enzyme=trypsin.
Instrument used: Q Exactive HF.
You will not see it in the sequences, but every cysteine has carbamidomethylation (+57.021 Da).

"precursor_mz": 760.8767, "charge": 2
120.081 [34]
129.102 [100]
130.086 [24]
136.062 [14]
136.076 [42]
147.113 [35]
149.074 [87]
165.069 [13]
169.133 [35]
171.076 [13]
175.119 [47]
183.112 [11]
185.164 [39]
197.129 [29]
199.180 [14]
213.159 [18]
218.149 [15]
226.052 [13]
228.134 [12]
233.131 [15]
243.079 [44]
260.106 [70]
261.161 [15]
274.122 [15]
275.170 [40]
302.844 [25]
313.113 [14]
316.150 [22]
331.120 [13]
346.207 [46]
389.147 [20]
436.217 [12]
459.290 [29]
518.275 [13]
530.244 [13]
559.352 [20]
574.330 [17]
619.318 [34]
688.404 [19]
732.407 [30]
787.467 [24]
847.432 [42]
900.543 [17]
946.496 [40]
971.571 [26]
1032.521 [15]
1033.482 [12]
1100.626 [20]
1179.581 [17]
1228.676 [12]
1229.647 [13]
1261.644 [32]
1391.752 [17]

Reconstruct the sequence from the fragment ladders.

For precursor m/z 760.8767 and charge 2+: neutral mass 1519.739 Da.

The y ions, taken from the C-terminus, build up from water plus a proton (19.018):
y1 147.113: +128.095 = K
y2 218.149: +71.036 = A
y3 275.170: +57.021 = G
y4 346.207: +71.037 = A
y5 459.290: +113.083 = L/I
y6 619.318: +160.028 = C(+57.02)
y7 732.407: +113.089 = L/I
y8 847.432: +115.025 = D
y9 946.496: +99.064 = V
y 1261.644: +315.148 = a gap that this step does not resolve
From: last y ion; to: whole peptide (MH+); difference: 259.10 = a gap, perhaps C(+57.02) + V, or M + Q

What the steps support is <gap 259.10><gap 315.148>VDLCLAGAK; they leave the rest open. Each L may be isoleucine.

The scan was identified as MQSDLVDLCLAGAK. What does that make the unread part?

259.10: MQ, 259.099 by calculation
315.148: SDL, 315.143 by calculation
Peptide mass: 1519.737 Da (calculated).

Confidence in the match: 99%
Matched peaks:
147.11 y1
218.15 y2
275.17 y3
346.21 y4
459.29 y5
619.32 y6
732.41 y7
847.43 y8
946.50 y9
1261.64 y12
260.11 b2
129.10 y1-H2O
130.09 y1-NH3
243.08 b2-NH3
316.15 int(SDL)
389.15 int(DLC)